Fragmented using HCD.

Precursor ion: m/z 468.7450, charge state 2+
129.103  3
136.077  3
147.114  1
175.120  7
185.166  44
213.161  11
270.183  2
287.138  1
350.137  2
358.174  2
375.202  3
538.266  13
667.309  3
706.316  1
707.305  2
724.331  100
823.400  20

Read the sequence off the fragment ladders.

For the precursor at m/z 468.7450 in charge state 2+, the neutral mass is 935.475 Da.

y ions, from the C-terminus, starting at water plus a proton (19.018):
y1 175.120: +156.102 = R
y3 375.202: +200.082 = a gap, perhaps A + E
y4 538.266: +163.064 = Y
y5 667.309: +129.043 = E
y6 724.331: +57.022 = G
y7 823.400: +99.069 = V
Gap between the last y ion and the whole peptide (MH+): 113.08 = L/I

For the b series, read from the N-terminus and start from a proton (1.007):
b2 213.161: +212.154 = a gap, perhaps L/I + V
b3 270.183: +57.022 = G

These steps get as far as LVGEY{200.082}R, leaving the gaps open. I and L are not distinguished.

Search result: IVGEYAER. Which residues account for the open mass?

The gap of 200.082 is AE, calculated 200.080.
Total: 935.471 Da calculated, 935.475 Da from the precursor.

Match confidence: 0.99
Fragment assignments:
mz,ion
136.08,Imm-Y
175.12,y(1)
185.17,a(2)
213.16,b(2)
270.18,b(3)
287.14,y(2)-NH3
350.14,internal-GEY
358.17,y(3)-NH3
375.20,y(3)
538.27,y(4)
667.31,y(5)
706.32,y(6)-H2O
707.31,y(6)-NH3
724.33,y(6)
823.40,y(7)